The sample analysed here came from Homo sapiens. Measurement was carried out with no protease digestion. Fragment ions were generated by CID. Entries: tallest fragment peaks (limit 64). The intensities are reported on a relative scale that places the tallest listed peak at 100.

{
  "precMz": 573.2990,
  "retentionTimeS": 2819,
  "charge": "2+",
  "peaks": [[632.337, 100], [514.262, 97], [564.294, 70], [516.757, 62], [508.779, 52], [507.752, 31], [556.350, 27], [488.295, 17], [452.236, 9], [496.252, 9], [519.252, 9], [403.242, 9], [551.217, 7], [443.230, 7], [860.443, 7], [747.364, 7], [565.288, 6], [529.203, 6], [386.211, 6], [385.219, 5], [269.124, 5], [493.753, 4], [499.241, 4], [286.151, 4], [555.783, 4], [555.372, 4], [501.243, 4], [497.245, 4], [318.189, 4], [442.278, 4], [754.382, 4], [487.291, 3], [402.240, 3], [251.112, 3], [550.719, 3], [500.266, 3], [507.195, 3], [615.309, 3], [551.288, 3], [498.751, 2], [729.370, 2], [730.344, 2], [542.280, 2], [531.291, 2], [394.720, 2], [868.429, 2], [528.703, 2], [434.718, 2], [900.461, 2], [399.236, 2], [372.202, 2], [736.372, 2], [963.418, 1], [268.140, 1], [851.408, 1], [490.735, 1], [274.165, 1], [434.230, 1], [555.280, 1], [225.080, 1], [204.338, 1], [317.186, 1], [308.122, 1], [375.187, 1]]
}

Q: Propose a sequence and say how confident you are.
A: ERIDTRNEL
Confidence: 99%

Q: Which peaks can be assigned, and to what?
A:
- 375.187: y3
- 531.291: y4
- 632.337: y5
- 747.364: y6
- 860.443: y7
- 508.779: y8++
- 286.151: b2
- 399.236: b3
- 514.262: b4
- 615.309: b5
- 386.211: b6++
- 443.230: b7++
- 507.752: b8++
- 730.344: y6-NH3
- 500.266: y8-NH3++
- 268.140: b2-H2O
- 269.124: b2-NH3
- 496.252: b4-H2O
- 754.382: b6-NH3
- 868.429: b7-NH3
- 434.230: b7-H2O++
- 434.718: b7-NH3++
- 498.751: b8-H2O++
- 499.241: b8-NH3++
- 564.294: precursor-H2O++
- 372.202: TRN internal
- 385.219: RID internal
- 501.243: TRNE internal

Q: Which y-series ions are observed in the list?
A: y3, y4, y5, y6, y7 and y8.

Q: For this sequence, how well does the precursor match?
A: From the calculated m/z, 573.2991, an error of -0.2 ppm follows.